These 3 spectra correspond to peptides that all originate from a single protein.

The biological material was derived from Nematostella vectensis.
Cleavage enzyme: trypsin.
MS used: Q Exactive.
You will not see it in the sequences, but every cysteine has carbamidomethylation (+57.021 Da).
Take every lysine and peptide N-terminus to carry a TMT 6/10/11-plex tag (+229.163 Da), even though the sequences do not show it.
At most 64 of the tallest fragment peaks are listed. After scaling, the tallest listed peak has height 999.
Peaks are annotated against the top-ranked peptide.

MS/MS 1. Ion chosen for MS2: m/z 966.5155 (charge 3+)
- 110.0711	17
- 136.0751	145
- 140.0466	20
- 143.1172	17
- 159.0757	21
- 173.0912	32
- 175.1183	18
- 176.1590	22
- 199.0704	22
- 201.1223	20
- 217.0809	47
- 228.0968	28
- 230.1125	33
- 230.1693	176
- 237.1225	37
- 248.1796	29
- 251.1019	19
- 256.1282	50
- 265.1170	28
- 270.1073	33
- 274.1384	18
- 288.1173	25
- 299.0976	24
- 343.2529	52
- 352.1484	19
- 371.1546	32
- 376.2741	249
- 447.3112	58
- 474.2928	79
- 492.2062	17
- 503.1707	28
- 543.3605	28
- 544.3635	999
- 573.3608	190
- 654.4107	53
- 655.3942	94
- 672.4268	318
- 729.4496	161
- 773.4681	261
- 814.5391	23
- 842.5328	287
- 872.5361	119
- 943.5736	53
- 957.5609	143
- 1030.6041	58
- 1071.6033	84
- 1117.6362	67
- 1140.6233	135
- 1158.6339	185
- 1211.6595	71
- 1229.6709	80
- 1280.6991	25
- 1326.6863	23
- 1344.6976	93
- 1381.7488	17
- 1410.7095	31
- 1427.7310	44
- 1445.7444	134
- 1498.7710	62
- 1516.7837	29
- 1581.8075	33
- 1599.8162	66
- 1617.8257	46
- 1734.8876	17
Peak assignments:
- 376.2741: y1 +K
- 447.3112: y2 +A
- 544.3635: y3 +P
- 773.4681: y5 +TQ
- 872.5361: y6 +V
- 943.5736: y7 +A
- 1030.6041: y8 +S
- 1117.6362: y9 +S
- 1280.6991: y10 +Y
- 1381.7488: y11 +T
- 343.2529: b1 +L
- 474.2928: b2 +M
- 573.3608: b3 +V
- 672.4268: b4 +V
- 729.4496: b5 +G
- 842.5328: b6 +I
- 957.5609: b7 +D
- 1071.6033: b8 +N
- 1158.6339: b9 +S
- 1229.6709: b10 +A
- 1344.6976: b11 +D
- 1445.7444: b12 +T
- 1516.7837: b13 +A
- 1617.8257: b14 +T
- 654.4107: y4-18
- 655.3942: y4-17
- 1140.6233: b9-18
- 1211.6595: b10-18
- 1326.6863: b11-18
- 1427.7310: b12-18
- 1498.7710: b13-18
- 1599.8162: b14-18
- 814.5391: a6
- 159.0757: SA internal
- 173.0912: TA internal
- 199.0704: DT-18 internal
- 201.1223: VT internal
- 217.0809: DT internal
- 230.1125: TQ internal
- 237.1225: TY-28 internal
- 251.1019: YS internal
- 256.1282: TAT-18 internal
- 265.1170: TY internal
- 270.1073: ADT-18 internal
- 274.1384: TAT internal
- 288.1173: ADT internal
- 352.1484: TYS internal
- 136.0751: imm(Y)
- 230.1693: tag ion
Proposed sequence: LMVVGIDNSADTATYSSAVTQPAK (99%)

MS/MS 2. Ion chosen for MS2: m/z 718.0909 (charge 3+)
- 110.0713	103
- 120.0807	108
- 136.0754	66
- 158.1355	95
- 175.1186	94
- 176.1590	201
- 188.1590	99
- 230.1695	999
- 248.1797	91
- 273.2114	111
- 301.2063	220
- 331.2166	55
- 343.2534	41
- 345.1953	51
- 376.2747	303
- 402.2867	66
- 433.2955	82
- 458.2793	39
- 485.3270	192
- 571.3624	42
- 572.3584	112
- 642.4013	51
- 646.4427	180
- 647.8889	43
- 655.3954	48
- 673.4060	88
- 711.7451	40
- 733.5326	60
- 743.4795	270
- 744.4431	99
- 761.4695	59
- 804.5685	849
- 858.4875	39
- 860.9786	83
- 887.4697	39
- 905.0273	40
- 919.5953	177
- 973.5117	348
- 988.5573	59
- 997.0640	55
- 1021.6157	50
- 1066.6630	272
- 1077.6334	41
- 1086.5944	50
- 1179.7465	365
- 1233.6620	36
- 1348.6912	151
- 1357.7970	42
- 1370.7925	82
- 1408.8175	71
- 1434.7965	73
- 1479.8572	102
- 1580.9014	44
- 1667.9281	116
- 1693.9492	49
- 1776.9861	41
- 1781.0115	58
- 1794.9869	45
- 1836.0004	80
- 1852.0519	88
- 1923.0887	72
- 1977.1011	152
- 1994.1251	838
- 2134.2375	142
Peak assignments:
- 376.2747: y1 +K
- 733.5326: y2 +K
- 804.5685: y3 +A
- 919.5953: y4 +D
- 1066.6630: y5 +F
- 1179.7465: y6 +I
- 647.8889: y7(2+) +D
- 1408.8175: y8 +N
- 1479.8572: y9 +A
- 1580.9014: y10 +T
- 1667.9281: y11 +S
- 1781.0115: y12 +L
- 1852.0519: y13 +A
- 301.2063: b1 +A
- 485.3270: b3 +AL
- 572.3584: b4 +S
- 673.4060: b5 +T
- 744.4431: b6 +A
- 858.4875: b7 +N
- 973.5117: b8 +D
- 1086.5944: b9 +I
- 1233.6620: b10 +F
- 1348.6912: b11 +D
- 1776.9861: b13 +AK
- 655.3954: b5-18
- 273.2114: a1
- 120.0807: imm(F)
- 230.1695: tag ion
Proposed sequence: AALSTANDIFDAKK (99%)

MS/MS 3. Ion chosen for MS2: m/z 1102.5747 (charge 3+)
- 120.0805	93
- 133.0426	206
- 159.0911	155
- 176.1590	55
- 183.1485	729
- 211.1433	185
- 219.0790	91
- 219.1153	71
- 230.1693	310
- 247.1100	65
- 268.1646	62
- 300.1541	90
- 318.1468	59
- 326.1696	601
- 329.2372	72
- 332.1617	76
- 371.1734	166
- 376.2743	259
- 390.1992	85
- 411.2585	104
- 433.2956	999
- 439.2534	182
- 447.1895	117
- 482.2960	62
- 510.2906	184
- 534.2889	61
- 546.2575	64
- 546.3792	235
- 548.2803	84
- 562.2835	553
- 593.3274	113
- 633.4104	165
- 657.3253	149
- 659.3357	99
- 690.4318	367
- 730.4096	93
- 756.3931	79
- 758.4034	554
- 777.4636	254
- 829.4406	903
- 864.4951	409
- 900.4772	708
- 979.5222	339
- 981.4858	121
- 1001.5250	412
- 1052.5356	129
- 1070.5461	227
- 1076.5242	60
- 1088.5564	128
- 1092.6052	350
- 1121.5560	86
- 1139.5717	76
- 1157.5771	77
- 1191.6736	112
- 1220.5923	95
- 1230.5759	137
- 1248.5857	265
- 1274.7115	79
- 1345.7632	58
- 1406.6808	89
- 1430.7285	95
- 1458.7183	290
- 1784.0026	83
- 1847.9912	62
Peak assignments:
- 376.2743: y1 +K
- 433.2956: y2 +G
- 546.3792: y3 +I
- 633.4104: y4 +S
- 690.4318: y5 +G
- 777.4636: y6 +S
- 864.4951: y7 +S
- 979.5222: y8 +D
- 1092.6052: y9 +L
- 1191.6736: y10 +V
- 1847.9912: y16
- 390.1992: b1 +C
- 562.2835: b3 +TA
- 659.3357: b4 +P
- 758.4034: b5 +V
- 829.4406: b6 +A
- 900.4772: b7 +A
- 1001.5250: b8 +T
- 1088.5564: b9 +S
- 1248.5857: b10 +C
- 1458.7183: b12 +PI
- 1274.7115: y11-64
- 1784.0026: y16-64
- 1070.5461: b9-18
- 1230.5759: b10-18
- 534.2889: a3
- 730.4096: a5
- 1220.5923: a10
- 1430.7285: a12
- 183.1485: PI-28 internal
- 211.1433: PI internal
- 219.0790: AM(ox) internal
- 219.1153: M(ox)V-28 internal
- 247.1100: M(ox)V internal
- 268.1646: APV internal
- 300.1541: DLA internal
- 318.1468: AM(ox)V internal
- 326.1696: PID internal
- 332.1617: LAM(ox) internal
- 371.1734: CPI internal
- 439.2534: IPID internal
- 447.1895: DLAM(ox) internal
- 510.2906: PIDLA internal
- 657.3253: PIDLAM(ox) internal
- 133.0426: imm(C(cam))
- 230.1693: tag ion
Proposed sequence: CTAPVAATSCPIPIDLAM(ox)VLDSSGSIGK (99%)

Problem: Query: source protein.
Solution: Uncharacterized protein (NEMVEDRAFT_v1g207295, A7S5X4).

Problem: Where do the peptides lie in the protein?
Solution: CTAPVAATSCPIPIDLAMVLDSSGSIGK (69-96), LMVVGIDNSADTATYSSAVTQPAK (411-434), AALSTANDIFDAKK (873-886).

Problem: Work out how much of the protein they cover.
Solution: The covered part amounts to 66 of 982 residues (7%).